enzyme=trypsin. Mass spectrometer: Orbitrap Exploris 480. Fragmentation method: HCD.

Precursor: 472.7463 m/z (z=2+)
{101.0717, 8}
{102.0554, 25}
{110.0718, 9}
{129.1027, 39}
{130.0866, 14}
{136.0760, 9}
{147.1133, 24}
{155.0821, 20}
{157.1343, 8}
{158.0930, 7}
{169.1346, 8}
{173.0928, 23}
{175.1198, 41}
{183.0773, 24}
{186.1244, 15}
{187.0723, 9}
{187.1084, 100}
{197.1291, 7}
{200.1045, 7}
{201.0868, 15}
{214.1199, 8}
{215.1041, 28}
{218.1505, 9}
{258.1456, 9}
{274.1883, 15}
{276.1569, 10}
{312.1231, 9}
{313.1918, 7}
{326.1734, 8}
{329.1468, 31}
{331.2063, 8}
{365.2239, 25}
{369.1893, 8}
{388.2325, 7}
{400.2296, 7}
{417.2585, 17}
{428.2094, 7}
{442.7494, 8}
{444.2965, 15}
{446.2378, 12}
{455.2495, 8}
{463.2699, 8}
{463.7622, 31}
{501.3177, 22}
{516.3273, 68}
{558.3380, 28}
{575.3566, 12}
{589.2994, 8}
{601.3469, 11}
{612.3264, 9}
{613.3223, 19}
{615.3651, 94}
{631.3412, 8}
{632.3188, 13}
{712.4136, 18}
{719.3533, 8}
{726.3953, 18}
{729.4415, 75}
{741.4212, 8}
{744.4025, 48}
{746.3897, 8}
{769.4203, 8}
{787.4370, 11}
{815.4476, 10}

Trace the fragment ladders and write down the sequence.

Since the precursor at m/z 472.7463 has charge 2+, its neutral mass is 943.478 Da.

y ions read from the C-terminal end; the starting point is water plus a proton (19.018):
y1 175.1198: +156.1020 = R
y2 274.1883: +99.0685 = V
y4 444.2965: +170.1082 = a gap, perhaps A + V, or G + L/I
y5 501.3177: +57.0212 = G
y6 558.3380: +57.0203 = G
y7 615.3651: +57.0271 = G
y8 744.4025: +129.0374 = E
y9 815.4476: +71.0451 = A
Remainder from the last y ion to MH+: 129.04 = E

These singly charged ions give only part of the sequence: EAEGGG[170.1082 Da]VR.

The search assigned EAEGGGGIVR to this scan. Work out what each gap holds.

170.1082: GI, 170.106 by calculation
The peptide's calculated mass is 943.472 Da.

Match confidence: 99%
Fragment annotation: 175.1198 y1+, 274.1883 y2+, 444.2965 y4+, 501.3177 y5+, 558.3380 y6+, 615.3651 y7+, 744.4025 y8+, 815.4476 y9+, 201.0868 b2+, 158.0930 y1-NH3+, 726.3953 y8-H2O+, 183.0773 b2-H2O+, 312.1231 b3-H2O+, 102.0554 a1+, 173.0928 a2+